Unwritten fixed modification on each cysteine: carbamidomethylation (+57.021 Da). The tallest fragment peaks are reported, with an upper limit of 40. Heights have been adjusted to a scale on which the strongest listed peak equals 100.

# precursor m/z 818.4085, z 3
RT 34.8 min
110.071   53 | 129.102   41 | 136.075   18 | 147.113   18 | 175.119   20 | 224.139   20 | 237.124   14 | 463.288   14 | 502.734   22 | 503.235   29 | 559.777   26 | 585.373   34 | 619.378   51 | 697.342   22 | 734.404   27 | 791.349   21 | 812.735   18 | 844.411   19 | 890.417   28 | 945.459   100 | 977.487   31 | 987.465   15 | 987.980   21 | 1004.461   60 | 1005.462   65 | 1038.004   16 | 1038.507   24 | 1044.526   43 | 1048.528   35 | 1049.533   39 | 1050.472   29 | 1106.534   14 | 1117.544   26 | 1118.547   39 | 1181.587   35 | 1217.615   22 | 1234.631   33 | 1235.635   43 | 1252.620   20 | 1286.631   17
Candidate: QLHTAETEKYAHVTFFFNGGR
Confidence: 0.90
Modified residues: none; Formula: C112H161N31O32; Calculated mass: 2452.1924 Da; Species: Prevotella intermedia; Order not fixed by the main ion series: Q1-L2, T4-Y10, F16-G20
Marked peaks: 175.12 is y1, 697.34 is y6, 844.41 is y7, 945.46 is y8, 1044.53 is y9, 1181.59 is y10, 1252.62 is y11, 1038.00 is y18(2+), 1106.53 is y19(2+), 224.14 is b2-18, 812.74 is prec-17(3+), 110.07 is Imm-H, 136.08 is Imm-Y, 1038.51 is y18(2+) isotope
Looks chimeric with: TYAHFNGVNLVSVANENGVTSKK, charge 3, m/z 817.08; its peaks: 147.11 is y1, 463.29 is y4, 619.38 is y6, 791.35 is b7, 890.42 is b8, 1004.46 is b9, 1117.54 is b10

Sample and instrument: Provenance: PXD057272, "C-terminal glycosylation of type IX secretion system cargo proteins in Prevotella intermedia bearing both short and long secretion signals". The material is from Prevotella intermedia ATCC 25611 = DSM 20706. Conditions of this sample: strain: ATCC 25611; medium: brain-heart infusion and tryptic soy broth with hemin, vitamin K and cysteine; time: 24 h growth. Protease for the digest: trypsin. Run on Orbitrap Fusion Lumos.